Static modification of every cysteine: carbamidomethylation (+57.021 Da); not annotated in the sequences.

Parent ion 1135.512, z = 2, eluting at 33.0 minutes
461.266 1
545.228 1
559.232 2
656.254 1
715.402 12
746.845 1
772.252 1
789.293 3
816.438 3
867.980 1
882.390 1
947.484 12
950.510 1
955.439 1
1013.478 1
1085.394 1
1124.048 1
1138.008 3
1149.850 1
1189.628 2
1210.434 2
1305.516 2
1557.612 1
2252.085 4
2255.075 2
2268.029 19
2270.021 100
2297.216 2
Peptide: EQEATDDYEEIMTPLTAGEK
ID confidence: 0.90
Bonds covered: 7 of 19; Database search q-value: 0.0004; Organism: Phytophthora nicotianae
Assigned peaks:
559.232,b5
656.254,b6-H2O
715.402,y7
772.252,b7-NH3
789.293,b7
816.438,y8
947.484,y9
1189.628,y11
1210.434,b10
1305.516,b11-H2O

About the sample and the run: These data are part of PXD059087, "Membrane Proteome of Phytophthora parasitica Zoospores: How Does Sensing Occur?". The sample originates from Phytophthora nicotianae. Sample conditions: material: zoospore flagella membrane fraction; time: zoospore stage; medium: V8 liquid medium, then 2% water agar for 7 days, zoospores released in water; extract: membrane-enriched (Mem-PER), SDS-PAGE gel band in-gel tryptic digest. The protease used was trypsin. Instrument | timsTOF Pro.